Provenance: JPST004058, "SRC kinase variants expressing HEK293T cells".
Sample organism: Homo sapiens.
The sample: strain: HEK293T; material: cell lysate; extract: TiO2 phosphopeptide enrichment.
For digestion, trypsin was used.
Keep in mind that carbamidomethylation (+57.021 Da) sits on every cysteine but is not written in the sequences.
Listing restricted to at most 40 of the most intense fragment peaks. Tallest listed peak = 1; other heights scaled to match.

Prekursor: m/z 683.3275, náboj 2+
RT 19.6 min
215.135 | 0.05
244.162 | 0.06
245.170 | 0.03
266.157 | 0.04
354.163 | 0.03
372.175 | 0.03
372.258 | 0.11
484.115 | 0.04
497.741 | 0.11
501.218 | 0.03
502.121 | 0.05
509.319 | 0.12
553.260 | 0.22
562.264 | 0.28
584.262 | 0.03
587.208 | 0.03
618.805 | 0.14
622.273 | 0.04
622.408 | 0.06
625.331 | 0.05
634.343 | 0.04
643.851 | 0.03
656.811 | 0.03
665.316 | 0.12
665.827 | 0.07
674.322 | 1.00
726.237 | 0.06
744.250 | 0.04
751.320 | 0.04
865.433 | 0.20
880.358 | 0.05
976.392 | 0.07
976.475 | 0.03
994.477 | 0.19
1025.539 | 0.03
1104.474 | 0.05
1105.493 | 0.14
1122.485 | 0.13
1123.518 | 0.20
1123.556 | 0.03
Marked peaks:
y2	244.16
b3-H2O	354.16
b3	372.18
y3	372.26
int. EEY[+79.9663]-H2O	484.12
y7^2	497.74
b4	501.22
int. EEY[+79.9663]	502.12
y4	509.32
y8-H2O^2	553.26
y8^2	562.26
y9^2	618.81
int. Y[+79.9663]IHK	622.27
y5	622.41
p-H3PO4^2	634.34
p-H2O^2	674.32
b5-H2O	726.24
b5	744.25
y6	865.43
y7-H2O	976.48
y7	994.48
b8-H2O	1104.47
b8	1122.49
y8	1123.52
Sequence: EIEEY[+79.9663]IHKPK [confident, 99%]
Elemental formula: C59H93N14O21P | Theoretical neutral mass: 1364.6377 Da | Explained intensity: 80% | Bond coverage: 8 of 9 | Protein match: Exosome RNA helicase MTR4 (MTREX, P42285)